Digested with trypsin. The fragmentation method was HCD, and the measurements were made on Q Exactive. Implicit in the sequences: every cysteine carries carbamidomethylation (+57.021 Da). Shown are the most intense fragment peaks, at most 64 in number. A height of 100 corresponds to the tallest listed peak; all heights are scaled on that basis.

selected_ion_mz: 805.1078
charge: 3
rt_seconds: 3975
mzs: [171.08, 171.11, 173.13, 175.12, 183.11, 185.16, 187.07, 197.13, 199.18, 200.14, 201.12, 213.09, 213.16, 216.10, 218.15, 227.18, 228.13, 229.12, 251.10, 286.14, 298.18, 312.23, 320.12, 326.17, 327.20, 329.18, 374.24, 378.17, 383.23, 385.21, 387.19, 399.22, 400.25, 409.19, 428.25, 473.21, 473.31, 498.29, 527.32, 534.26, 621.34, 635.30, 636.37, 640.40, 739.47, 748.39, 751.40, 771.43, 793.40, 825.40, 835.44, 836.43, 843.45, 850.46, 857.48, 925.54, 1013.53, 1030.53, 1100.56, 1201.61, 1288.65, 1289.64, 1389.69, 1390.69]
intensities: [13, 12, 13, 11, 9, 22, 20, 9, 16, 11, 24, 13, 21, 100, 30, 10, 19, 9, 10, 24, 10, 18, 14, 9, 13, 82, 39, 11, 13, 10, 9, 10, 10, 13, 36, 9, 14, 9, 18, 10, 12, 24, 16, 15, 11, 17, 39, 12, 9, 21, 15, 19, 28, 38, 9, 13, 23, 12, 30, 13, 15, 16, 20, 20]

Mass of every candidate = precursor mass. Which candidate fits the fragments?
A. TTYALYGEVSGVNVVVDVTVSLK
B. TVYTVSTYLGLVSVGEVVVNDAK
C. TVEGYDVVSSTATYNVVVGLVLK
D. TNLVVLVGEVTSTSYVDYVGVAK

The answer is TNLVVLVGEVTSTSYVDYVGVAK, option D. Count the b and y ions that match: 1 for A, 2 for B, 2 for C and 18 for D.

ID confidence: 90%
Ion assignments:
216.10: b2
329.18: b3
374.24: y4
751.40: y7
850.46: y8
428.25: b4
218.15: y2
1100.56: y10
201.12: y2-NH3
286.14: int(VGE)
1013.53: y9
185.16: int(LV-CO)
213.16: int(LV)
1390.69: y13 13C
187.07: int(GE)
1389.69: y13
228.13: int(NL)
312.23: int(LVV)
527.32: b5
636.37: y6
1289.64: y12 13C
640.40: b6
1288.65: y12
473.31: y5
925.54: b9
327.20: int(NLV)
1201.61: y11
171.11: int(VA)
739.47: b7
200.14: y2-H2O
378.17: int(YVD)
385.21: int(VGEV)
400.25: a4
251.10: int(SY)
399.22: int(LVGE)
387.19: int(GEVT)
229.12: int(EV)